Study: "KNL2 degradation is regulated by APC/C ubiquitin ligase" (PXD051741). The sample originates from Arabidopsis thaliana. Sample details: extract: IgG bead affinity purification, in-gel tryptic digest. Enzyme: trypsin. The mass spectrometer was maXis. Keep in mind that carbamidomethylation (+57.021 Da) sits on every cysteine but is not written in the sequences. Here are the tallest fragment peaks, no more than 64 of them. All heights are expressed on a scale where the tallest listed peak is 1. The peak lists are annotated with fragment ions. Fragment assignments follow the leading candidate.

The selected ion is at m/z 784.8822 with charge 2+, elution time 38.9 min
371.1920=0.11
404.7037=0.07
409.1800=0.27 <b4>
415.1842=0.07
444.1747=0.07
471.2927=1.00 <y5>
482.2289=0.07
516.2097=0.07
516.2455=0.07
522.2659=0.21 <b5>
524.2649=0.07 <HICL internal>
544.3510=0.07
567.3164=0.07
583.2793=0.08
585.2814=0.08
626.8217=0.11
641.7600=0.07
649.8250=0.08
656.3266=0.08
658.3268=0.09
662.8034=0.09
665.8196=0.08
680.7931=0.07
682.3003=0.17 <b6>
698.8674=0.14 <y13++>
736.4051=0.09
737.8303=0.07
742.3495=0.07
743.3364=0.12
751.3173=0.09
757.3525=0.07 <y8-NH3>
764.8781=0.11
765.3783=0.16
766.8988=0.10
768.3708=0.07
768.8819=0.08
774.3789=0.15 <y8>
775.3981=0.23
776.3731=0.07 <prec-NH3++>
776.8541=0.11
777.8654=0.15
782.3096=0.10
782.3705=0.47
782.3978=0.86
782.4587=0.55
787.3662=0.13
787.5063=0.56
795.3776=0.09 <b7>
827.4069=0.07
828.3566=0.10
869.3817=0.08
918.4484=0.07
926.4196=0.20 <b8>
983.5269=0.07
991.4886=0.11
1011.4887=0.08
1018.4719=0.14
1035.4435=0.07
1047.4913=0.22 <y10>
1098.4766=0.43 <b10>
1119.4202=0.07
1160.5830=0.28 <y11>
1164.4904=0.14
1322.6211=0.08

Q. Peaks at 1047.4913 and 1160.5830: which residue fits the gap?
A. The gap equals 113.0917 and corresponds to leucine or isoleucine (L/I), which has a residue mass of 113.0841.

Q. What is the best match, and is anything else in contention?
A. GDVHICLMGDPGVAK
Reliability: very high, 99%
Also possible: none found

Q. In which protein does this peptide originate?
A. DNA replication licensing factor MCM7 (MCM7, P43299), residues 368 to 382.

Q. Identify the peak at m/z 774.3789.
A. Peak m/z 774.3789 -> y8: the last 8 residues (MGDPGVAK), charge 1+.

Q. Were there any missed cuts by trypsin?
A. Count: 0.